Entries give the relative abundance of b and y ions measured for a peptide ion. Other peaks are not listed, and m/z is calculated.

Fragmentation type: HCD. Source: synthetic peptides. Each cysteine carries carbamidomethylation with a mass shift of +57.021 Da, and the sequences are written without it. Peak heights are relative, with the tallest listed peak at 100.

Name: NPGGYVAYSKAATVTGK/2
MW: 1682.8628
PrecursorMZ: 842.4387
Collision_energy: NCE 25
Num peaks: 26
147.113 5 y1
204.134 15 y2
212.103 14 b2
269.124 7 b3
305.182 27 y3
326.146 6 b4
404.250 5 y4
489.209 17 b5
505.298 8 y5
576.335 7 y6
588.278 22 b6
647.372 10 y7
659.315 19 b7
679.869 5 y13++
708.380 13 y14++
736.891 28 y15++
775.467 7 y8
785.417 100 y16++
822.378 11 b8
862.499 20 y9
1025.563 24 y10
1096.600 46 y11
1195.668 24 y12
1358.731 6 y13
1415.753 11 y14
1472.774 9 y15

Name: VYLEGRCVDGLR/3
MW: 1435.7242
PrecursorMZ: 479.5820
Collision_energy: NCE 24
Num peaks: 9
175.119 1 y1
263.139 12 b2
345.224 5 y3
376.223 1 b3
460.251 1 y4
466.740 10 y8++
531.261 21 y9++
587.803 100 y10++
669.335 44 y11++

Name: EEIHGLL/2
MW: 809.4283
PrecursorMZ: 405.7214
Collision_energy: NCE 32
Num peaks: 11
132.102 100 y1
245.186 3 y2
259.092 7 b2
283.632 1 b5++
302.207 1 y3
439.266 20 y4
509.235 4 b4
552.350 9 y5
566.257 22 b5
679.341 5 b6
681.393 3 y6

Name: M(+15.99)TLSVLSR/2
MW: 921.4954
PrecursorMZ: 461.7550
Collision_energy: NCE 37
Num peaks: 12
175.119 36 y1
237.655 1 y4++
249.090 27 b2
262.151 18 y2
281.171 1 y5++
362.174 4 b3
375.235 39 y3
449.206 1 b4
474.303 28 y4
561.336 100 y5
674.420 56 y6
775.467 16 y7

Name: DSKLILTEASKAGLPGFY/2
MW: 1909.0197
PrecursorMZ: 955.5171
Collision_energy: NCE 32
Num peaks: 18
182.081 8 y1
329.150 21 y2
331.161 21 b3
444.245 65 b4
483.224 100 y4
557.329 37 b5
596.308 7 y5
670.413 16 b6
852.461 5 y8
939.493 9 y9
971.541 7 b9
1010.531 10 y10
1139.573 6 y11
1240.621 19 y12
1257.705 4 b12
1314.726 6 b13
1353.705 13 y13
1427.810 11 b14

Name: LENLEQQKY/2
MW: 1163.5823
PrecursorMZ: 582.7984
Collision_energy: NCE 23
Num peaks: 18
182.081 11 y1
243.134 59 b2
310.176 19 y2
357.177 27 b3
438.235 9 y3
461.735 9 y7++
470.261 13 b4
492.261 10 b8++
526.256 4 y8++
566.293 15 y4
599.304 10 b5
695.336 36 y5
727.362 7 b6
808.420 20 y6
855.421 13 b7
922.463 100 y7
983.516 6 b8
1051.505 18 y8

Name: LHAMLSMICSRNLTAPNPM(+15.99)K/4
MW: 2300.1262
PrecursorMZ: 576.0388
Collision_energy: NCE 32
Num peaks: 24
147.113 21 y1
251.150 59 b2
294.148 7 y2
301.652 67 y5++
322.187 36 b3
337.171 3 y6++
391.201 100 y3
453.228 26 b4
505.244 14 y4
566.312 34 b5
602.297 86 y5
622.824 18 y11++
653.344 52 b6
673.334 30 y6
702.840 82 y12++
707.841 35 b12++
759.382 62 y13++
764.383 15 b13++
774.381 13 y7
784.384 42 b7
814.907 10 b14++
824.902 4 y14++
850.426 5 b15++
897.469 10 b8

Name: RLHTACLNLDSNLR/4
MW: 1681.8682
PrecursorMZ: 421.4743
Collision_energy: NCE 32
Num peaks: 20
175.119 18 y1
204.129 2 b3++
254.653 13 b4++
270.192 6 b2
288.203 16 y2
290.172 18 b5++
370.187 100 b6++
402.246 15 y3
407.251 14 b3
426.729 11 b7++
483.751 28 b8++
489.278 90 y4
508.299 5 b4
540.293 6 b9++
579.336 33 b5
604.305 52 y5
717.389 11 y6
739.367 23 b6
852.451 9 b7
966.494 4 b8

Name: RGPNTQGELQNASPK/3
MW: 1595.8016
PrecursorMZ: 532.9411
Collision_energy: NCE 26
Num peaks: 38
147.113 5 y1
156.095 1 b3++
213.116 2 b4++
214.130 5 b2
244.166 44 y2
258.642 1 y5++
263.640 30 b5++
311.183 1 b3
322.672 9 y6++
327.670 10 b6++
331.198 39 y3
356.180 27 b7++
379.214 31 y7++
402.235 14 y4
420.702 22 b8++
425.226 56 b4
443.735 2 y8++
472.246 9 y9++
477.244 12 b9++
516.278 61 y5
526.273 43 b5
536.275 7 y10++
541.273 6 b10++
586.799 4 y11++
598.294 10 b11++
633.813 26 b12++
644.336 98 y6
654.332 51 b6
677.329 4 b13++
711.353 30 b7
725.855 1 b14++
757.420 77 y7
840.396 65 b8
886.463 17 y8
943.484 100 y9
953.480 12 b9
1071.543 4 y10
1081.538 3 b10

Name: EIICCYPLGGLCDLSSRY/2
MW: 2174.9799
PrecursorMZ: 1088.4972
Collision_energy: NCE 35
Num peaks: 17
243.134 43 b2
356.218 10 b3
425.214 7 y3
512.246 18 y4
516.249 3 b4
625.330 53 y5
669.330 2 y12++
740.357 8 y6
900.388 13 y7
1013.472 5 y8
1070.494 13 y9
1127.515 35 y10
1240.599 11 y11
1337.652 100 y12
1500.715 14 y13
1660.746 8 y14
1820.776 5 y15

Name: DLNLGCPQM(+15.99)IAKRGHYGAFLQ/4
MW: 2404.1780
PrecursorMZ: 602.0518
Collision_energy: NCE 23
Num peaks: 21
147.076 100 y1
229.118 49 b2
260.160 17 y2
343.161 59 b3
456.245 23 b4
513.267 5 b5
578.303 20 y15+++
588.817 3 y10++
631.647 10 y16+++
650.654 56 y17+++
666.993 5 b18+++
688.349 31 y18+++
716.016 33 b19+++
726.363 77 y19+++
753.710 22 b20+++
866.951 26 y15++
946.967 3 y16++
964.467 4 b17++
975.477 24 y17++
999.985 3 b18++
1073.520 18 b19++